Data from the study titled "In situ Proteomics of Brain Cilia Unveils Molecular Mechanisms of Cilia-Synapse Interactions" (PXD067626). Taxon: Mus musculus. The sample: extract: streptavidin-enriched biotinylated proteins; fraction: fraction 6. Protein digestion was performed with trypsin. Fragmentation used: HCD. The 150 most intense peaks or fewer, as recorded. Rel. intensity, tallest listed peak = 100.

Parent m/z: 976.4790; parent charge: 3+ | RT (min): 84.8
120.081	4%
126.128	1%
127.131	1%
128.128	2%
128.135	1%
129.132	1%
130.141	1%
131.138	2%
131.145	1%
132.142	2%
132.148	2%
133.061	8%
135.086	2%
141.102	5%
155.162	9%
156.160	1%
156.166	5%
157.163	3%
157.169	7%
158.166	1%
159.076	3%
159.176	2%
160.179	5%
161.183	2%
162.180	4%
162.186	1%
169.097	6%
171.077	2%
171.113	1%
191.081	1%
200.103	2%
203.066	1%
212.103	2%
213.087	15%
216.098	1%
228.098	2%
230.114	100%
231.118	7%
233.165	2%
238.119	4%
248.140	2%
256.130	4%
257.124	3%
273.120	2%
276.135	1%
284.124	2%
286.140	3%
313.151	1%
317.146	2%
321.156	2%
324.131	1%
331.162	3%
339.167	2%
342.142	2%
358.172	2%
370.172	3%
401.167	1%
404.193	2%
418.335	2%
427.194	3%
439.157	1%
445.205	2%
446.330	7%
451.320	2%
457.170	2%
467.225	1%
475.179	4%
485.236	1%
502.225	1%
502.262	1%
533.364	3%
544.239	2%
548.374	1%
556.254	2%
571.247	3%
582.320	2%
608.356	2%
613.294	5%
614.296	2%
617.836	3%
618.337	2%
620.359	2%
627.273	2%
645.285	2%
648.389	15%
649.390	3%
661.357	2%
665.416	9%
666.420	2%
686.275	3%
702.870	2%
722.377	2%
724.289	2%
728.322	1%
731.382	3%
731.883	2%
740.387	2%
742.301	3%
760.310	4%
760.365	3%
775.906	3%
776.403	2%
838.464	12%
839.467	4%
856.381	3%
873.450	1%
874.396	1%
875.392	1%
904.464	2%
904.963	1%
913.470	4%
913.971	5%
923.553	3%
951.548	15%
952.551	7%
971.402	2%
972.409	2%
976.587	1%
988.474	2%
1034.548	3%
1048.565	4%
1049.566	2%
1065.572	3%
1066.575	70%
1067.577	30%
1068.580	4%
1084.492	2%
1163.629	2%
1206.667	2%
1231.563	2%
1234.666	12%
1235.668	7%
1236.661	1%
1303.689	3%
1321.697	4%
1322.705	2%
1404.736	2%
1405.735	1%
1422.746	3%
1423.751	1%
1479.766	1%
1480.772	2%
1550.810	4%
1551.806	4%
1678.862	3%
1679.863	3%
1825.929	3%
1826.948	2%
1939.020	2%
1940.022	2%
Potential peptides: none found